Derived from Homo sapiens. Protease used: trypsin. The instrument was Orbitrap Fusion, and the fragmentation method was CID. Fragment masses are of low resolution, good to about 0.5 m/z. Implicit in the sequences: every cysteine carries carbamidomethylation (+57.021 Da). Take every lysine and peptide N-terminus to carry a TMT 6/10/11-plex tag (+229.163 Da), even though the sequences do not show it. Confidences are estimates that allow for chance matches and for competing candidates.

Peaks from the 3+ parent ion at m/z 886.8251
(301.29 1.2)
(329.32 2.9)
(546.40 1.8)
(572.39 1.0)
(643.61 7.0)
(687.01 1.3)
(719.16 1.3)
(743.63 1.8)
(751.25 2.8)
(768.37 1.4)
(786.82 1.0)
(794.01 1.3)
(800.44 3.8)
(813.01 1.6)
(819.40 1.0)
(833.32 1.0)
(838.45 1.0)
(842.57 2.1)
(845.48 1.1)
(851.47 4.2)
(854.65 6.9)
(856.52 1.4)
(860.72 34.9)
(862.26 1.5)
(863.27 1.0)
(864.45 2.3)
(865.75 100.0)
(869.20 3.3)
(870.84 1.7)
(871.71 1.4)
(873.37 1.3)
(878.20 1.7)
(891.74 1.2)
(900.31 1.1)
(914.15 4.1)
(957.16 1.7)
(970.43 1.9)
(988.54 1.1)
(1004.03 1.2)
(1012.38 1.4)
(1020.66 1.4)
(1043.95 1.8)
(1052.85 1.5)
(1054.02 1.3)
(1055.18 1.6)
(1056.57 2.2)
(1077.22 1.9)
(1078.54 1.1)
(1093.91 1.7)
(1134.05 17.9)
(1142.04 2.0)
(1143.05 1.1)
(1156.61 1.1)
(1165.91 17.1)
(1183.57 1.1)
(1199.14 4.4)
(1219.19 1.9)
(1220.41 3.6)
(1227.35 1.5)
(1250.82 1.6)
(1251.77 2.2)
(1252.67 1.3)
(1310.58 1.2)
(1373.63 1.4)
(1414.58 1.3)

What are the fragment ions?
329.32 → b1
643.61 → b7++
751.25 → b9++
800.44 → b10++
864.45 → b11++
914.15 → b12++
1165.91 → y19++

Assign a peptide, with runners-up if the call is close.
VPEEEKDTNVQVLM(+15.99)VLGAGR 99%

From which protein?
Protein arginine N-methyltransferase 5 (PRMT5, O14744), residues 349 to 368.

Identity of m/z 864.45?
m/z 864.45, ion b11++, the first 11 residues (VPEEEKDTNVQ), charge 2+.

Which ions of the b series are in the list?
b1, b7, b9, b10, b11 and b12.

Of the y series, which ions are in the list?
y19.